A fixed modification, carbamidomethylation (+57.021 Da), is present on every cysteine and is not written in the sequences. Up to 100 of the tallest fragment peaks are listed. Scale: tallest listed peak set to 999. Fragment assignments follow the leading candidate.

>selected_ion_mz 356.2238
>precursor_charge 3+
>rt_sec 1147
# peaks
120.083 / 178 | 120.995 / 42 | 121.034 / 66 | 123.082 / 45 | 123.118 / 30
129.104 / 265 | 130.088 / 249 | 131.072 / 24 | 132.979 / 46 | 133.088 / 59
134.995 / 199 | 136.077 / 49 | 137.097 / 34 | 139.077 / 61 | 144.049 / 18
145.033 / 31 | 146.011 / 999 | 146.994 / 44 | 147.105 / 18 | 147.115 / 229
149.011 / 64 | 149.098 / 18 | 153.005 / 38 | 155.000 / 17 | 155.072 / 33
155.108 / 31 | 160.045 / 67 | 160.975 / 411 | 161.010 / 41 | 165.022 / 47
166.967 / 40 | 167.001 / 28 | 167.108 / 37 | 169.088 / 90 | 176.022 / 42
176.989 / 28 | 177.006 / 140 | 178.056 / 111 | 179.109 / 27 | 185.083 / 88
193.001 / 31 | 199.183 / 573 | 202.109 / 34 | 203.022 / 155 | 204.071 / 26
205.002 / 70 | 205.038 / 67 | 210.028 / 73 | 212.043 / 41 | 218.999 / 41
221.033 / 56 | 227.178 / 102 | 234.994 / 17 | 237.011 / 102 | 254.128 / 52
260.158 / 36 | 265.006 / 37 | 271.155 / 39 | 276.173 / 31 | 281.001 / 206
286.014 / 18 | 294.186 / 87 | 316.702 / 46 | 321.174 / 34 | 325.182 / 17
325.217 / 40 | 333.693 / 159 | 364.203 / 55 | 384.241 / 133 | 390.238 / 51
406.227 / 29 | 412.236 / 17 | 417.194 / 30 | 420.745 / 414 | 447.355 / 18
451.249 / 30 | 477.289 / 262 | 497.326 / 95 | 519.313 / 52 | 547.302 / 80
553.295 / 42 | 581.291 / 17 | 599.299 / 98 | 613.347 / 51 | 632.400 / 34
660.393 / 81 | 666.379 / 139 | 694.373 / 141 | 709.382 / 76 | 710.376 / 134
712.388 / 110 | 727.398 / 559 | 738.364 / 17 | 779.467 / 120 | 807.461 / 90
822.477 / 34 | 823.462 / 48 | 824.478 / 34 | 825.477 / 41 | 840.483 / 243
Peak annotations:
- 147.115: y1 +K
- 294.186: y2 +F
- 613.347: y4 +RY
- 727.398: y5 +N
- 364.203: y5++
- 840.483: y6 +L
- 420.745: y6++
- 477.289: y7++ +L
- 227.178: b2 +IL
- 129.104: y1-H2O
- 130.088: y1-NH3
- 276.173: y2-H2O
- 710.376: y5-NH3
- 823.462: y6-NH3
- 412.236: y6-NH3++
- 199.183: a2
- 384.241: internal LNR
- 497.326: internal LLNR
- 547.302: internal LNRY
- 581.291: internal NRYF
- 120.083: Imm-F
- 136.077: Imm-Y
Candidate sequences:
#1 ILLNRYFK [0.90]
Modified residues: none
Formula: C52H83N13O11
Calculated monoisotopic mass: 1065.6335 Da
Explained intensity: 40%
Bond coverage: 6 of 7
Species: Mus musculus
Order not fixed by the main ion series: R5-Y6

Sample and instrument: Organism(s): Mus musculus. Experimental condition: material: testis lysate; treatment: immunoprecipitation with anti-SMG7. Peptides were generated by digestion with trypsin. The instrument in this experiment was LTQ Orbitrap Elite; ions were fragmented by HCD.